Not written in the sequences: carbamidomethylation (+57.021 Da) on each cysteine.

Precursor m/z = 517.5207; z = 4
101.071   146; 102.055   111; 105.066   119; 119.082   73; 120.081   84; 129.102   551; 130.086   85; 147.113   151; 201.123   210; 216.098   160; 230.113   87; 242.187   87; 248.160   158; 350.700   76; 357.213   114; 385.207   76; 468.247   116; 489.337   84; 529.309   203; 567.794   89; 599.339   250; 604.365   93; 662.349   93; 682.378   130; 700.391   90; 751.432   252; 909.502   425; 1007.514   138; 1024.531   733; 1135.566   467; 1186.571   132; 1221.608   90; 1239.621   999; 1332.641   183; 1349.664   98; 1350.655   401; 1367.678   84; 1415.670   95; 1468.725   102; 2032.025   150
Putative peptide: LKDLETQSQDGTFDKLTK, 99%
Modifications: none; Elemental formula: C89H147N23O33; Precursor mass error: +0.3 ppm; From protein: Small ribosomal subunit protein uS2 (rpsB, P0A7V2); Position in protein: 114-131; Observed mass: 2066.054 Da
Fragment matches: 1239.621 = y11, 1024.531 = y9, 129.102 = y1-H2O, 1135.566 = y10-NH3, 909.502 = y8, 1350.655 = y12-NH3, 751.432 = y6, 599.339 = b5, 216.098 = internal QS, 248.160 = y2, 147.113 = y1, 101.071 = imm(Q), 682.378 = b6-H2O, 357.213 = b3, 102.055 = imm(E), 1468.725 = y13, 1349.664 = y12-H2O, 604.365 = y5, 700.391 = b6, 1221.608 = y11-H2O, 567.794 = y10-H2O²⁺, 242.187 = b2, 230.113 = internal TQ, 130.086 = y1-NH3, 1367.678 = y12, 489.337 = y4, 120.081 = imm(F), 350.700 = b6²⁺

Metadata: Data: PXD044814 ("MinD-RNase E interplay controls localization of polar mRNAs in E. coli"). The analysed material came from Escherichia coli. Minicells purified and lysed; anti-GFP pull-down of MS2-GFP-bound mRNA-protein complexes; on-bead trypsin digestion, C18 stage tips; nano-UPLC (Easy-nLC1000) 240-min gradient on Q Exactive Plus, HCD; MaxQuant/Perseus analysis. Recorded for this sample: strain: chi1488 (minicell-producing); material: minicells (cell poles); extract: anti-GFP pull-down of MS2-GFP-bound RNA, on-bead tryptic digest. Peptides were produced with trypsin as the protease. Data were collected on Q Exactive Plus. Fragment m/z values are singly charged equivalents where a charge could be assigned, and as recorded otherwise.